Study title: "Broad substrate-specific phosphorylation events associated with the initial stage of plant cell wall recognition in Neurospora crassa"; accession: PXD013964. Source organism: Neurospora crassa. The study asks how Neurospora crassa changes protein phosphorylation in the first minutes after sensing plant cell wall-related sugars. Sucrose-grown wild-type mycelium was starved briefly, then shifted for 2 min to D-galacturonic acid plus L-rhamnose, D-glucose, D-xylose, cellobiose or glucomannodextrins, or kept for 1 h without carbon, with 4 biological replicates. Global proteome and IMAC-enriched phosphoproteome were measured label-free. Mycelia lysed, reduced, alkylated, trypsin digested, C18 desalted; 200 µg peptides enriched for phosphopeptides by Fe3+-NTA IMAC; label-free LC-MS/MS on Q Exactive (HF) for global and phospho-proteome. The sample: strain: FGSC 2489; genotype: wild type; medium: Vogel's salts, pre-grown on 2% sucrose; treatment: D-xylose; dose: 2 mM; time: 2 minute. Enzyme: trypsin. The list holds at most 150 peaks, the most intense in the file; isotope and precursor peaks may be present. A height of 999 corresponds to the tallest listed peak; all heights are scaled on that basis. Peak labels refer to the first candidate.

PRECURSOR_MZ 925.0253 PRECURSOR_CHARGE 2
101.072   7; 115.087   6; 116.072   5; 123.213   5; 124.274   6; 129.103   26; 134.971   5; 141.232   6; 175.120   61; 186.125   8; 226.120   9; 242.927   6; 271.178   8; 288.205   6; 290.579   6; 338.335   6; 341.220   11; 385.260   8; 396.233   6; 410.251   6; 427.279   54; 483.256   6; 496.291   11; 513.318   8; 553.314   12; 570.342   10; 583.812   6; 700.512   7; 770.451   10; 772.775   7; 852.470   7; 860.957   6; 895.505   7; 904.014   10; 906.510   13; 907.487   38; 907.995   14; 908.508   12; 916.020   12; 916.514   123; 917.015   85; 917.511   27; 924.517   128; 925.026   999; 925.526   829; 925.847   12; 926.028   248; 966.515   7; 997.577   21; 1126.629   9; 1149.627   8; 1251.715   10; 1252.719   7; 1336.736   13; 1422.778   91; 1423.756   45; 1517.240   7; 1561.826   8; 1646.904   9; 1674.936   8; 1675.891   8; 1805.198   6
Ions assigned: prec++ 925.026; prec++ isotope 925.526; prec++ 2nd isotope 926.028; prec-NH3++ 916.514; y13+ 1422.778; prec-NH3++ isotope 917.015; y1+ 175.120; b4+ 427.279; prec-NH3++ 2nd isotope 917.511; y9+ 997.577; b13+ 1336.736; y5-NH3+ 553.314; prec-H2O++ 916.020; y4-NH3+ 496.291; y7+ 770.451; y5+ 570.342; internal-PQ 226.120; y10+ 1126.629; b16+ 1674.936; y4+ 513.318; b15+ 1561.826; b3+ 271.178; b9+ 966.515; b8+ 852.470; immonium Q 101.072; b4-NH3+ 410.251; b11++ 583.812; y2+ 288.205
Matches:
* KAARPAQENISLGPQIR, 99%
PTMs: none; Molecular formula: C79H137N27O24; Calculated mass: 1848.0330 Da; Mass error: +1.7 ppm; Backbone bonds with an ion: 11 of 16; Organism: Neurospora crassa; Measured neutral mass: 1848.036 Da; Order not fixed by the main ion series: K1-A3, P5-Q7, P14-Q15